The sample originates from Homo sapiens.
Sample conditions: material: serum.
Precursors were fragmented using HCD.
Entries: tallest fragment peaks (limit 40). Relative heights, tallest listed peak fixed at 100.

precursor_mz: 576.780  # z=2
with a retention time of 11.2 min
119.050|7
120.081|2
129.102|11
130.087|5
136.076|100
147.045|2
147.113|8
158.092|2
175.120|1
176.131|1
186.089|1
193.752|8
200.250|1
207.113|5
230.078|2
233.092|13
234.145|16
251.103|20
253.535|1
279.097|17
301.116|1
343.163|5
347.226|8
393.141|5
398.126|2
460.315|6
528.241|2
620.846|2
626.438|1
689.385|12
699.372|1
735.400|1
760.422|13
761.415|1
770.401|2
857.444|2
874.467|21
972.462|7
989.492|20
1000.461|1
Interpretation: YDNANDLLSK
Confidence in the match: 0.99
Lower-ranked matches: n/a
Elemental formula: C49H77N13O19 | Bonds covered: 8 of 9 | From protein: Complement component C8 alpha chain (C8A, P07357) | Location: 230-239 | Precursor neutral mass: 1151.545 Da
What each peak is:
119.050|7 (unassigned)
120.081|2 (unassigned)
129.102|11 (y1-H2O)
130.087|5 (y1-NH3)
136.076|100 (Y immonium)
147.045|2 (unassigned)
147.113|8 (y1)
158.092|2 (internal NA-CO)
175.120|1 (unassigned)
176.131|1 (unassigned)
186.089|1 (internal NA)
193.752|8 (unassigned)
200.250|1 (unassigned)
207.113|5 (unassigned)
230.078|2 (internal DN)
233.092|13 (unassigned)
234.145|16 (y2)
251.103|20 (a2)
253.535|1 (unassigned)
279.097|17 (b2)
301.116|1 (internal DNA)
343.163|5 (internal NDL)
347.226|8 (y3)
393.141|5 (b3)
398.126|2 (unassigned)
460.315|6 (y4)
528.241|2 (unassigned)
620.846|2 (unassigned)
626.438|1 (unassigned)
689.385|12 (y6)
699.372|1 (unassigned)
735.400|1 (unassigned)
760.422|13 (y7)
761.415|1 (unassigned)
770.401|2 (unassigned)
857.444|2 (y8-NH3)
874.467|21 (y8)
972.462|7 (y9-NH3)
989.492|20 (y9)
1000.461|1 (unassigned)